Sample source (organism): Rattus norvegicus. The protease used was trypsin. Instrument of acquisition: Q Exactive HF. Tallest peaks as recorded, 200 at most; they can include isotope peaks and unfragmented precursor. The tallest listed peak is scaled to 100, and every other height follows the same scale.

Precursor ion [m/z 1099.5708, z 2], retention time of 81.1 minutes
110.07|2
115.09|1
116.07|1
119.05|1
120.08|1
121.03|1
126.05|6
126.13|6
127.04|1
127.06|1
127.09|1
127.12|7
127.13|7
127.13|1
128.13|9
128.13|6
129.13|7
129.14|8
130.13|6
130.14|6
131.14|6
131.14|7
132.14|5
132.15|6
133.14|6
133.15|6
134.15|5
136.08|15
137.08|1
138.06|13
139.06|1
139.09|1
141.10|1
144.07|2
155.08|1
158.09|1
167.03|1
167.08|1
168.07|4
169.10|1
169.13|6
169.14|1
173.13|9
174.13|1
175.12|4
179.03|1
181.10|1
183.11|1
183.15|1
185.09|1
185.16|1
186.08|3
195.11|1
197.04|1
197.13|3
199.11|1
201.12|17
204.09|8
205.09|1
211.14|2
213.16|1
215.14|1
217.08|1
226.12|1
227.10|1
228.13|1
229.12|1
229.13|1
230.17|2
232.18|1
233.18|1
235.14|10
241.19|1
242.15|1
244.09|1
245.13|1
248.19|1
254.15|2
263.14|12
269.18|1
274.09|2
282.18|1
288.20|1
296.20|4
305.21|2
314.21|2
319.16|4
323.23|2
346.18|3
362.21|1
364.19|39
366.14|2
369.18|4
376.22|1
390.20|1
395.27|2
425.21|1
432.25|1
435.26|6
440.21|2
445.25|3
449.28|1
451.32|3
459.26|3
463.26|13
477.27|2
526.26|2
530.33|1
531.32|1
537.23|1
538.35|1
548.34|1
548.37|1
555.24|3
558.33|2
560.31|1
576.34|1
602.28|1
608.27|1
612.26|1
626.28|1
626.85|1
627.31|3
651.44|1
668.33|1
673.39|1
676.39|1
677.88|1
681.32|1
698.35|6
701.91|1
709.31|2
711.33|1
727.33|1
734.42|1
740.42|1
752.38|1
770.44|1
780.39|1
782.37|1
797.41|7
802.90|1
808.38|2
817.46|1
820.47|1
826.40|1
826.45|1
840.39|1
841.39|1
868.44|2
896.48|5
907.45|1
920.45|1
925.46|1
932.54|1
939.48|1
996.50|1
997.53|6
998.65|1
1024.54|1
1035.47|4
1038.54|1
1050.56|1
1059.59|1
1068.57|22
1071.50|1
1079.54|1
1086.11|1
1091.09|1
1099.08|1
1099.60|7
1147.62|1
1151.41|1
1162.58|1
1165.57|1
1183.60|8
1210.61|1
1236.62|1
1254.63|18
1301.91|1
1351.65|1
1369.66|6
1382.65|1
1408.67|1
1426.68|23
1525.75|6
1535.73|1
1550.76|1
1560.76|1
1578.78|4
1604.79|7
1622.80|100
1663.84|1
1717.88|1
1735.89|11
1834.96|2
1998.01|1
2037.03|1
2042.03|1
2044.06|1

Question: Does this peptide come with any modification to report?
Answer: No modifications to list.

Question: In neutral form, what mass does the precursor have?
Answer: Computed: 2197.127 Da. Method: (m/z − 1.00728) × 2.

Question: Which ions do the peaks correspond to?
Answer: tag reporter = 126.13 | tag reporter = 127.12 | tag reporter = 127.13 | tag reporter = 127.13 | tag reporter = 128.13 | tag reporter = 128.13 | tag reporter = 129.13 | tag reporter = 129.14 | tag reporter = 130.13 | tag reporter = 130.14 | tag reporter = 131.14 | tag reporter = 131.14 | tag reporter = 132.14 | tag reporter = 132.15 | tag reporter = 133.14 | tag reporter = 133.15 | tag reporter = 134.15 | Y immonium = 136.08 | Y immonium iso1 = 137.08 | y1-NH3 = 158.09 | int PV-CO = 169.13 | a2 = 173.13 | a2 iso1 = 174.13 | y1 = 175.12 | b2-H2O = 183.11 | int LP-CO = 183.15 | int VL-CO = 185.16 | int PV = 197.13 | b2 = 201.12 | int LP = 211.14 | int VL = 213.16 | int VY-CO = 235.14 | int GDA = 244.09 | int PVG = 254.15 | int VY = 263.14 | b3-H2O = 346.18 | int VYV = 362.21 | b3 = 364.19 | int PVGD = 369.18 | int YVL = 376.22 | y3 = 425.21 | a4 = 435.26 | int PVGDA = 440.21 | b4-H2O = 445.25 | b4 = 463.26 | y4 = 526.26 | a5 = 548.34 | int PVGDAD = 555.24 | b5-H2O = 558.33 | b5 = 576.34 | y5 = 627.31 | b6 = 673.39 | y6-NH3 = 681.32 | y6 = 698.35 | y7-NH3 = 780.39 | y7 = 797.41 | y16-H2O++ = 802.90 | y17++ = 868.44 | y8 = 896.48 | y9 = 997.53 | y10-H2O = 1050.56 | y10 = 1068.57 | y11 = 1183.60 | y12-H2O = 1236.62 | y12 = 1254.63 | y13-H2O = 1351.65 | y13 = 1369.66 | y14-H2O = 1408.67 | y14 = 1426.68 | y15 = 1525.75 | y16-H2O = 1604.79 | y16 = 1622.80 | y17-H2O = 1717.88 | y17 = 1735.89 | y18 = 1834.96 | y19 = 1998.01

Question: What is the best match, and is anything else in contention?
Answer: TVYVLPVGDADATVVATTSYR
ID confidence: almost certain